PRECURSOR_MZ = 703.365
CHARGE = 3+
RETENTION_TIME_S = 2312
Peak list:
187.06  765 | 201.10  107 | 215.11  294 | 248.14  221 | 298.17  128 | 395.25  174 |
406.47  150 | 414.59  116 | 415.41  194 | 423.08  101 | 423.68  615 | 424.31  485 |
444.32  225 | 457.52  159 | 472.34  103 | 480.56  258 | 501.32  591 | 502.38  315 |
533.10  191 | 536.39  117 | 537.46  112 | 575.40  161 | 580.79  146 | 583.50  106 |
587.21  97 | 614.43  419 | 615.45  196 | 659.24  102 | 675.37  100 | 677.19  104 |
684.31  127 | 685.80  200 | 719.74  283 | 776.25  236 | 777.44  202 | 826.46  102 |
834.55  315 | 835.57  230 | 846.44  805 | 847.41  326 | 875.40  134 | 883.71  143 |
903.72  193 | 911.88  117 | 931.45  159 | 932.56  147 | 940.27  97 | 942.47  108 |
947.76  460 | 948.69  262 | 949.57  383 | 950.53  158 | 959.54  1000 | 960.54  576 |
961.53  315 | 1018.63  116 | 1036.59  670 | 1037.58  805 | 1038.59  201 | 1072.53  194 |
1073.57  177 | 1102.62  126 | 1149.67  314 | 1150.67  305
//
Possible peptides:
* RFQENNGLISDGYIGPVTK: 99%
Modifications: none | Monoisotopic mass: 2107.0698 Da | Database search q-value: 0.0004 | Source protein: Peptidoglycan-binding domain 1 protein (Ccel_2188, B8I4M6) | Species: Ruminiclostridium cellulolyticum | Order taken from the database: R1-N5, G12-Y13, P16-V17, T18-K19
Interpreted peaks: 248.14 -> y2; 395.25 -> b6++; 423.68 -> b7++; 444.32 -> y4; 480.56 -> b8++; 501.32 -> y5; 575.40 -> y11++; 614.43 -> y6; 615.45 -> y6 isotope; 675.37 -> b5; 834.55 -> y8; 846.44 -> b7; 847.41 -> b7 isotope; 942.47 -> b8-NH3; 949.57 -> y9; 950.53 -> y9 isotope; 959.54 -> b8; 960.54 -> b8 isotope; 1036.59 -> y10; 1072.53 -> b9; 1149.67 -> y11

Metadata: Sample conditions: organism: Ruminiclostridium cellulolyticum + Desulfovibrio vulgaris + Methanospirillum hungatei + Methanosaeta concilii; strain: H10 + Hildenborough + JF-1 + GP6; material: cells (quad-culture cell pellet); medium: modified VM medium with 10 g/L cellulose. The proteins had been digested by trypsin. The measurements used LTQ Orbitrap Elite as the mass spectrometer and HCD for fragmentation. Fragment masses are of low resolution, good to about 0.5 m/z.